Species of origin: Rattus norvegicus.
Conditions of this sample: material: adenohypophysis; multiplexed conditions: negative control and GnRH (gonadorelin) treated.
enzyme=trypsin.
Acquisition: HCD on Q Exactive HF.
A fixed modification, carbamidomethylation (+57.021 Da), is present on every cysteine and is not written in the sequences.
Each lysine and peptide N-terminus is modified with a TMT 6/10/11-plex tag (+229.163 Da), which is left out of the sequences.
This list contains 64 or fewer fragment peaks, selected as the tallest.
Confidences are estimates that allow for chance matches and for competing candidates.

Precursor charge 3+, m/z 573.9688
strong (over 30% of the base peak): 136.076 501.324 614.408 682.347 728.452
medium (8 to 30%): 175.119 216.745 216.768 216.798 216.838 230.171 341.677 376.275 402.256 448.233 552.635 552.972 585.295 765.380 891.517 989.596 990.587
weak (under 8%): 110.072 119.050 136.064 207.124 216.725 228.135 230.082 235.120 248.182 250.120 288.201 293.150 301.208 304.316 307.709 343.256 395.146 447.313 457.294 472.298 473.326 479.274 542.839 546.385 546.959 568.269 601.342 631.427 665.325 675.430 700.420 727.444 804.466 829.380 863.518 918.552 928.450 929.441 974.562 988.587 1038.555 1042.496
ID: ATVLNYM[+15.9949]PHCIR
Confidence: near certain, 99%
Theoretical neutral mass: 1718.8799 Da | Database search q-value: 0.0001
Matched peaks: y1 = 175.119 | y2 = 288.201 | y3 = 448.233 | y4 = 585.295 | y4++ = 293.150 | y5 = 682.347 | y5++ = 341.677 | y6 = 829.380 | b1 = 301.208 | b2 = 402.256 | b3 = 501.324 | b4 = 614.408 | b5 = 728.452 | b6 = 891.517 | b7 = 1038.555 | y4-NH3 = 568.269 | y5-NH3 = 665.325 | y6-CH4SO = 765.380 | y7-CH4SO = 928.450 | y8-CH4SO = 1042.496 | a3 = 473.326 | a6 = 863.518 | parent-CH4SO+++ = 552.635 | int PH-CO = 207.124 | int LN = 228.135 | int PH = 235.120 | immonium H = 110.072 | immonium Y = 136.076 | whole tag = 230.171 | parent-CH4SO+++ isotope = 552.972